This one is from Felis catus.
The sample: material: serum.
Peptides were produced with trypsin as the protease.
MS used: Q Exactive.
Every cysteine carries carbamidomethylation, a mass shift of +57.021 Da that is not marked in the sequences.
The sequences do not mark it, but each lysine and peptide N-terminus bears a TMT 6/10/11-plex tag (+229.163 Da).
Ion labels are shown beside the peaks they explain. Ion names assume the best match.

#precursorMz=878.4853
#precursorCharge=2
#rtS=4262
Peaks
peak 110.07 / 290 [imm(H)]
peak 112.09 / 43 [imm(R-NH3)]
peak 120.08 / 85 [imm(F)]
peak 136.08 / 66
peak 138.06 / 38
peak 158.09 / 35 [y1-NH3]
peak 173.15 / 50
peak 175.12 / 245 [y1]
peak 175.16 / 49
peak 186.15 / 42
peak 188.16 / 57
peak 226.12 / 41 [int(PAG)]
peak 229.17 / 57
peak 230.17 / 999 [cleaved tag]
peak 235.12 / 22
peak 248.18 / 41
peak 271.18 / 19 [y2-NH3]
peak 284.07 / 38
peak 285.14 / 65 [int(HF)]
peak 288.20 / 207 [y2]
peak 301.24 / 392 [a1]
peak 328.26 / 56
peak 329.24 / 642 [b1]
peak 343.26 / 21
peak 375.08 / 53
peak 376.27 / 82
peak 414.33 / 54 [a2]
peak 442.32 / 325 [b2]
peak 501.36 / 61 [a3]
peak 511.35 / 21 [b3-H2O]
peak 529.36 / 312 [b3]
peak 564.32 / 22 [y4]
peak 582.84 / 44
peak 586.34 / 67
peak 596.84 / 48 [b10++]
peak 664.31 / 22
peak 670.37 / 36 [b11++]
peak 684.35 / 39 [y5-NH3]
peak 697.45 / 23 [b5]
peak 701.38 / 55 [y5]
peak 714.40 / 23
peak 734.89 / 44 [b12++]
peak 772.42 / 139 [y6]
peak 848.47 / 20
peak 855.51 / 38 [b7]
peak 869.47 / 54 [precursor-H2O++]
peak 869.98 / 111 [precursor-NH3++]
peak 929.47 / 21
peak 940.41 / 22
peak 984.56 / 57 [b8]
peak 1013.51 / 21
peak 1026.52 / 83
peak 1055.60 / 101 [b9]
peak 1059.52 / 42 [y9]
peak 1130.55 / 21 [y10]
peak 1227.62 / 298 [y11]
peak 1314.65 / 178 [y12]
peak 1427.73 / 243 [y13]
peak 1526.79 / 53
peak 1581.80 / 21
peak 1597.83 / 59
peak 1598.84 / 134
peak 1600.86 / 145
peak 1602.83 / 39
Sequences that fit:
- VLSPAGTEAHFELR (prob. 99%)
Mods: only the fixed ones
Chemical formula: C76[13C]4H127N20[15N]O23
Calculated mass: 1754.9518 Da
Cleavages seen: 12 of 13
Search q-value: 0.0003
Organism: Felis catus
Order taken from the database: G6-T7